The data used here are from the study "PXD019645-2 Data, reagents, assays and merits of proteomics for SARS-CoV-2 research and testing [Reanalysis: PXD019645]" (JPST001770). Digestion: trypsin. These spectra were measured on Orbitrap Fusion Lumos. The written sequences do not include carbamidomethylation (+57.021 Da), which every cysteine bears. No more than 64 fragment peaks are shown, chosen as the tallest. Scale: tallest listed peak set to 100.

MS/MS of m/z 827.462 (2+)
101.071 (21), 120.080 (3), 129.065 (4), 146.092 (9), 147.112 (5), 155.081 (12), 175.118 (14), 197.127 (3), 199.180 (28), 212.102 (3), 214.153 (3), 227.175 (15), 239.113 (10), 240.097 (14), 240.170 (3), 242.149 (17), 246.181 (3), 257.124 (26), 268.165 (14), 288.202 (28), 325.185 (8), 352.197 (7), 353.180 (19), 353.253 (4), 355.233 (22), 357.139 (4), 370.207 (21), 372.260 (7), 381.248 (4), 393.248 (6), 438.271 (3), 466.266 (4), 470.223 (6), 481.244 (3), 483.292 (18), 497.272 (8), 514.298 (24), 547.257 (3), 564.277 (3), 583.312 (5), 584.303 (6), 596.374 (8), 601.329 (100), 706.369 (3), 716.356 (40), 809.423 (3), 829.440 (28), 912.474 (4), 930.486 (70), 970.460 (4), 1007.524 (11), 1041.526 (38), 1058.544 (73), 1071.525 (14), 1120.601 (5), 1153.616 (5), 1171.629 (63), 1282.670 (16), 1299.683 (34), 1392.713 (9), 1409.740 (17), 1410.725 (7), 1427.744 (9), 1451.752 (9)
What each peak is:
  175.118 y1+ +R
  288.202 y2+ +L
  514.298 y4+ +PE
  601.329 y5+ +S
  716.356 y6+ +D
  829.440 y7+ +L
  930.486 y8+ +T
  1058.544 y9+ +Q
  1171.629 y10+ +L
  1299.683 y11+ +Q
  1427.744 y12+ +Q
  227.175 b2+ +LL
  355.233 b3+ +Q
  483.292 b4+ +Q
  596.374 b5+ +L
  497.272 y4-NH3+
  583.312 y5-H2O+
  584.303 y5-NH3+
  912.474 y8-H2O+
  1041.526 y9-NH3+
  1153.616 y10-H2O+
  1282.670 y11-NH3+
  1409.740 y12-H2O+
  1410.725 y12-NH3+
  466.266 b4-NH3+
  199.180 a2+
  214.153 internal LQ-CO
  242.149 internal LQ
  257.124 internal QQ
  370.207 internal LQQ
  101.071 Imm-Q
Top candidate: LLQQLQTLDSPELR
Certainty: 99%
Explained intensity: 78%; Bond coverage: 11 of 13; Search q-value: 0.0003; Precursor neutral mass: 1652.909 Da; Residues the ladder does not order: P11-E12